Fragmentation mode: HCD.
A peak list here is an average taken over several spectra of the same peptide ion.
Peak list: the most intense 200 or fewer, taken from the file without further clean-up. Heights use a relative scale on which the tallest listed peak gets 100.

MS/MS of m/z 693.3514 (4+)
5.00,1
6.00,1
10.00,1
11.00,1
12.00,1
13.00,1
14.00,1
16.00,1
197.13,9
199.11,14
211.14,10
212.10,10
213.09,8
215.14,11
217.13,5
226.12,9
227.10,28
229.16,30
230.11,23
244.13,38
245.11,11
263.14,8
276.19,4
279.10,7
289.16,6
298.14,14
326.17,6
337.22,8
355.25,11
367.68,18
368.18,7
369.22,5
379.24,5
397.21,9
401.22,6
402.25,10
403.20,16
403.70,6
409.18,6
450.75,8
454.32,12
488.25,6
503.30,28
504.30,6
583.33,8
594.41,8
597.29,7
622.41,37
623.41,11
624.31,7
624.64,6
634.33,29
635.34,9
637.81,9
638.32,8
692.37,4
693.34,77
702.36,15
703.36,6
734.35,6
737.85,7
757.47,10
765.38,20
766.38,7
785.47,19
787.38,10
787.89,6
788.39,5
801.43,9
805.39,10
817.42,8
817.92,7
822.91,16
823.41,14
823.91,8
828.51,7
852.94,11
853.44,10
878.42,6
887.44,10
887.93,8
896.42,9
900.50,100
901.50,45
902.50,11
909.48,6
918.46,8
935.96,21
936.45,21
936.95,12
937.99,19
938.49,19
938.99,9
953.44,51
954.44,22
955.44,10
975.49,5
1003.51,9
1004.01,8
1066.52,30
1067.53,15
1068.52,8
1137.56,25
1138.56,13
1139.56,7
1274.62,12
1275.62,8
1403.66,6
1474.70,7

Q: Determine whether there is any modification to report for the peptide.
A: No, nothing to report.

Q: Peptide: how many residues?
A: Residue count: 25.

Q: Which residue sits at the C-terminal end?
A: R, that is, arginine.

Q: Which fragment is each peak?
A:
y2 289.16
y3 402.25
y4 503.30
y5 634.33
y6 765.38
y7 896.42
y8 953.44
y9 1066.52
y10 1137.56
y11 1274.62
y11(2+) 637.81
y12 1403.66
y13 1474.70
y13(2+) 737.85
y14(2+) 787.38
y15(2+) 822.91
y16(2+) 887.44
y17(2+) 935.96
y17(3+) 624.31
b3 355.25
b4 454.32
b5(2+) 276.19
b6 622.41
b7 785.47
b8 900.50
b8(2+) 450.75
b15(2+) 817.42
b16(2+) 852.94
b17(2+) 909.48
b18(2+) 937.99
b19(2+) 1003.51
a6 594.41
a7 757.47
internal VP 197.13
internal PE-CO 199.11
internal DP 213.09
internal TL 215.14
internal PE 227.10
internal YD 279.10
internal PEA 298.14
internal PEAV 397.21
internal AEHA 409.18
internal PEAVAE 597.29
y4 iso1 504.30
b6 iso1 623.41
y17(3+) iso1 624.64
y5 iso1 635.34
y11(2+) iso1 638.32
y6 iso1 766.38
y14(2+) iso1 787.89
y14(2+) iso2 788.39
b15(2+) iso1 817.92
y15(2+) iso1 823.41
y15(2+) iso2 823.91
b16(2+) iso1 853.44
y16(2+) iso1 887.93
b8 iso1 901.50
b8 iso2 902.50
y17(2+) iso1 936.45
y17(2+) iso2 936.95
b18(2+) iso1 938.49
b18(2+) iso2 938.99
y8 iso1 954.44
y8 iso2 955.44
b19(2+) iso1 1004.01
y9 iso1 1067.53
y9 iso2 1068.52
y10 iso1 1138.56
y10 iso2 1139.56
y11 iso1 1275.62

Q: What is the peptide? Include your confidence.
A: VVRVPAYDPEAVAEHAIGMMMTLNR, 99%

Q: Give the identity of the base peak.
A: m/z 900.50 = b8; the first 8 residues (VVRVPAYD), charge 1+.